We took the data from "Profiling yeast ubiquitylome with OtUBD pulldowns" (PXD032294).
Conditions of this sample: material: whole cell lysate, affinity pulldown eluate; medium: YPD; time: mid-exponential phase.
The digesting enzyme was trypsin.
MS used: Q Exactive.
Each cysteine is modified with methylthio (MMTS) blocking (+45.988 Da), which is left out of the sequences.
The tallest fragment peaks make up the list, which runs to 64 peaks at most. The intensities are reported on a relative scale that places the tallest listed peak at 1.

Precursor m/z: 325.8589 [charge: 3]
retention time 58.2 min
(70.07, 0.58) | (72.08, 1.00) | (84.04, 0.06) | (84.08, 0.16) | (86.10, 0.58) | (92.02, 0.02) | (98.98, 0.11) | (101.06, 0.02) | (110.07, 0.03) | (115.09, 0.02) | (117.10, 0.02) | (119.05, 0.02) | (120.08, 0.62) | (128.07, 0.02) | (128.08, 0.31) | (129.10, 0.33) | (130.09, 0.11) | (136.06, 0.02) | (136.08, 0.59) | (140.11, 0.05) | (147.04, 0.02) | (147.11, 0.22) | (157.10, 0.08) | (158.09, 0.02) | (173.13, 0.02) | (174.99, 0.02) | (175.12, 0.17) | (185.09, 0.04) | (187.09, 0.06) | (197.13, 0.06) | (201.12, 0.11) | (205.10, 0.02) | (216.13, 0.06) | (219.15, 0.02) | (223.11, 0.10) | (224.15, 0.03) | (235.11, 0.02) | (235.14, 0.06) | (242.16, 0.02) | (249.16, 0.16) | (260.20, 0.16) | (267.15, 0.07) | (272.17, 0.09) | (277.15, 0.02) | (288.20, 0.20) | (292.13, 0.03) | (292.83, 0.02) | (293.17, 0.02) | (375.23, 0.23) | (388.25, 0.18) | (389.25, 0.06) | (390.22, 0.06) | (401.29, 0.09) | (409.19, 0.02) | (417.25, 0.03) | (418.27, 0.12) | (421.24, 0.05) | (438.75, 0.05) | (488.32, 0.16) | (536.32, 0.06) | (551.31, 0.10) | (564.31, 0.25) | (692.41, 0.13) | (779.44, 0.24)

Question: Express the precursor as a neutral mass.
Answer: 974.555 Da. Working: subtract the proton mass 1.00728 from the m/z, then multiply by 3.

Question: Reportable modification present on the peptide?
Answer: No, nothing to report.

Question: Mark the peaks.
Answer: 175.12: y1; 288.20: y2; 417.25: y3; 564.31: y4; 692.41: y5; 779.44: y6; 390.22: y6(2+); 438.75: y7(2+); 292.83: y7(3+); 197.13: b2; 158.09: y1-17; 157.10: int. PS-28; 185.09: int. PS; 216.13: int. SK; 70.07: immonium P; 72.08: immonium V; 84.04: immonium E-18; 84.08: immonium K-17; 86.10: immonium L/I; 120.08: immonium F; 293.17: y7(3+)+i

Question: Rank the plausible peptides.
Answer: VPSKFELR
Confidence in the match: almost certain, 99%
Other candidates: none close